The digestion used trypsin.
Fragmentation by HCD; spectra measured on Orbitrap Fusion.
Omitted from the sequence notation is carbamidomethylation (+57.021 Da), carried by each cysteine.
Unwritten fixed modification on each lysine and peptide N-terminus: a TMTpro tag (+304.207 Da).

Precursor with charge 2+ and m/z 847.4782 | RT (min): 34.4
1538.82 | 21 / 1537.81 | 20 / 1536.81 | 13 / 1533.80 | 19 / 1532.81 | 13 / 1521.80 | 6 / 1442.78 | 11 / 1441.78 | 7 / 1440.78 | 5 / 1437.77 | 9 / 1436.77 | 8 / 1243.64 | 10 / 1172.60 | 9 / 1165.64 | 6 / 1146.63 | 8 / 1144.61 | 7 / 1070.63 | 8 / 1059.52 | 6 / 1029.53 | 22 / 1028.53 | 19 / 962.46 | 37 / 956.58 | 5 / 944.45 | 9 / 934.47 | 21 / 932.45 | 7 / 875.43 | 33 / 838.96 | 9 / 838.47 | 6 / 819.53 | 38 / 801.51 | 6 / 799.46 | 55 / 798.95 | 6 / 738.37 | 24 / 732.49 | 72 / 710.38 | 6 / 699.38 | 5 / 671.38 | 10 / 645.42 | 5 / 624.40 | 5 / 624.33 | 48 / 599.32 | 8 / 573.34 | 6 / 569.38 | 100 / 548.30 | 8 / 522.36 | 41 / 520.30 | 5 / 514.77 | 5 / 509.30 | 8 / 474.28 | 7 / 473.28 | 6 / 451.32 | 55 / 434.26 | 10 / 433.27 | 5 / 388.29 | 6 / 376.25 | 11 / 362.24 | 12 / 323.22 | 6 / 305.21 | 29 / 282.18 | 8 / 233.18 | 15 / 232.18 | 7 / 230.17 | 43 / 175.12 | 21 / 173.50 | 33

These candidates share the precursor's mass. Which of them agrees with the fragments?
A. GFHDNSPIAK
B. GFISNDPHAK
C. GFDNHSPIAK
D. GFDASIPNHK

C

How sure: high, 99%
Fragment matches:
732.49,y4
451.32,y1
624.33,b3
522.36,y2
819.53,y5
962.46,b6
875.43,b5
305.21,cleaved tag
738.37,b4
934.47,a6
362.24,b1
1243.64,b9
838.96,precursor-NH3^2
944.45,b6-H2O
1172.60,b8
1070.63,y7
509.30,b2
282.18,int PIA
1144.61,a8
801.51,y5-H2O
838.47,precursor-H2O^2
710.38,a4
1059.52,b7
956.58,y6